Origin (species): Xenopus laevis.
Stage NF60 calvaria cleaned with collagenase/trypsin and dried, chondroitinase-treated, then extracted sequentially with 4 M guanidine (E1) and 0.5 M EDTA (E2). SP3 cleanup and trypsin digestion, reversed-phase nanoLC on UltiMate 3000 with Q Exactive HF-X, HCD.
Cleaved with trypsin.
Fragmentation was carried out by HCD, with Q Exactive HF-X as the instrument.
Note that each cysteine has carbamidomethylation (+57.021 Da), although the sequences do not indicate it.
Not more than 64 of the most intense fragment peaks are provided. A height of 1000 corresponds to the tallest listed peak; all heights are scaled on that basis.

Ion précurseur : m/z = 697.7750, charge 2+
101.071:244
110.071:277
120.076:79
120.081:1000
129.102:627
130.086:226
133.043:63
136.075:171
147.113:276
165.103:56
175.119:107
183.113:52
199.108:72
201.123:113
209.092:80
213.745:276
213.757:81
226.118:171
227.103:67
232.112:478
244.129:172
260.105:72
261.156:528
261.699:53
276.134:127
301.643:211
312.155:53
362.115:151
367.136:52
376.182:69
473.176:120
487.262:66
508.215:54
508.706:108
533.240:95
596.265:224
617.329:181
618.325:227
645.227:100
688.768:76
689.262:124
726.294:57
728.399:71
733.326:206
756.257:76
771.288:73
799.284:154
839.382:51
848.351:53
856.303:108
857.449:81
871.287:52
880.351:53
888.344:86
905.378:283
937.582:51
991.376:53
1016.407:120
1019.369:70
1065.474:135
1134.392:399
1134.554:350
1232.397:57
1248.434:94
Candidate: CAFQ(-17.03)GDHGYDNK
Match confidence: favoured, 70%
Other contenders: anything else (outside chance, 30%)
Fragment assignments: 110.071 [imm H] | 120.081 [imm F] | 129.102 [y1-H2O] | 130.086 [y1-NH3] | 133.043 [a1] | 136.075 [imm Y] | 147.113 [y1] | 244.129 [y2-NH3] | 261.156 [y2] | 367.136 [GDHG internal] | 376.182 [y3] | 473.176 [DHGY internal] | 508.706 [y9++] | 596.265 [y5] | 688.768 [prec-H2O++] | 689.262 [prec-NH3++] | 733.326 [y6] | 771.288 [a7] | 799.284 [b7] | 848.351 [y7] | 856.303 [b8] | 888.344 [y8-NH3] | 905.378 [y8] | 991.376 [a9] | 1016.407 [y9] | 1019.369 [b9] | 1134.392 [b10] | 1248.434 [b11]